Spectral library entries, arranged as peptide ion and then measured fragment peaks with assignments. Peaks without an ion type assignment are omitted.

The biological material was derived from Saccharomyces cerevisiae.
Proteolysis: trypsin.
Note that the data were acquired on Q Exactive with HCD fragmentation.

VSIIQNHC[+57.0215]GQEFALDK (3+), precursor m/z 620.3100
129.101 (Intensität 100) y1-H2O
130.087 (Intensität 30) y1-NH3
147.113 (Intensität 51) y1
159.113 (Intensität 30) a2
187.106 (Intensität 38) b2
262.138 (Intensität 53) y2
282.181 (Intensität 15) b3-H2O
375.227 (Intensität 13) y3
446.259 (Intensität 27) y4
593.325 (Intensität 10) y5
602.772 (Intensität 12) y10²⁺
714.812 (Intensität 13) y12-H2O²⁺
715.320 (Intensität 29) y12-NH3²⁺
780.366 (Intensität 46) y13²⁺
836.903 (Intensität 14) y14²⁺
880.419 (Intensität 30) y15²⁺
907.441 (Intensität 29) y8
1067.490 (Intensität 36) y9
1204.540 (Intensität 30) y10
Conf.: very high, 99%

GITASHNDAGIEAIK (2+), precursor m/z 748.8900
110.071 (Intensität 19) imm H
129.102 (Intensität 100) y1-H2O
130.085 (Intensität 27) y1-NH3
143.118 (Intensität 53) a2
147.112 (Intensität 86) y1
171.112 (Intensität 54) b2
254.153 (Intensität 21) b3-H2O
260.197 (Intensität 53) y2
272.159 (Intensität 27) b3
325.187 (Intensität 23) b4-H2O
331.233 (Intensität 15) y3
534.276 (Intensität 25) y10²⁺
630.371 (Intensität 21) y6
701.407 (Intensität 24) y7
816.433 (Intensität 19) y8
867.407 (Intensität 18) b9
924.399 (Intensität 63) b10
930.481 (Intensität 69) y9
1037.502 (Intensität 23) b11
1237.562 (Intensität 52) b13
Conf.: very high, 99%